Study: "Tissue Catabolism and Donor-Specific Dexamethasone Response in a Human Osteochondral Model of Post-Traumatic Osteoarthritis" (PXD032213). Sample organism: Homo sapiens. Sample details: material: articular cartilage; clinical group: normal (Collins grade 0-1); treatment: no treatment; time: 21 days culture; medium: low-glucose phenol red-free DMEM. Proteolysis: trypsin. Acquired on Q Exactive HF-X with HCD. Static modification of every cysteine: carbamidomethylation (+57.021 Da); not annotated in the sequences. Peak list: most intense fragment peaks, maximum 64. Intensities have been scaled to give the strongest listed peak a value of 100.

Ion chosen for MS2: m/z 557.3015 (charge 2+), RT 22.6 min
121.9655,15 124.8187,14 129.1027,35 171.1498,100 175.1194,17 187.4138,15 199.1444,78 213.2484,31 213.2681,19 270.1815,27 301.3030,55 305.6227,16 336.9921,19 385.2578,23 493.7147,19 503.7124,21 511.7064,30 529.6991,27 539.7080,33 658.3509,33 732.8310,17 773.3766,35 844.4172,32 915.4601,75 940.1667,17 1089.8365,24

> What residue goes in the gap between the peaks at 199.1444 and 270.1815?
The gap is 71.0371, which matches alanine (A), residue mass 71.0371.

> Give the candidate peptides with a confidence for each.
#1 VVAADSGEPLR 0.99

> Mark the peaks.
a2 171.1498 | y1 175.1194 | b2 199.1444 | b3 270.1815 | y3 385.2578 | y6 658.3509 | y7 773.3766 | y8 844.4172 | y9 915.4601

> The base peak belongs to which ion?
Ion a2 is the peak at m/z 171.1498: the first 2 residues (VV), charge 1+, minus CO.

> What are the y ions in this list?
y1, y3, y6, y7, y8 and y9.

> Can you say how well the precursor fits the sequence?
The expected m/z is 557.2986, making the error +5.3 ppm.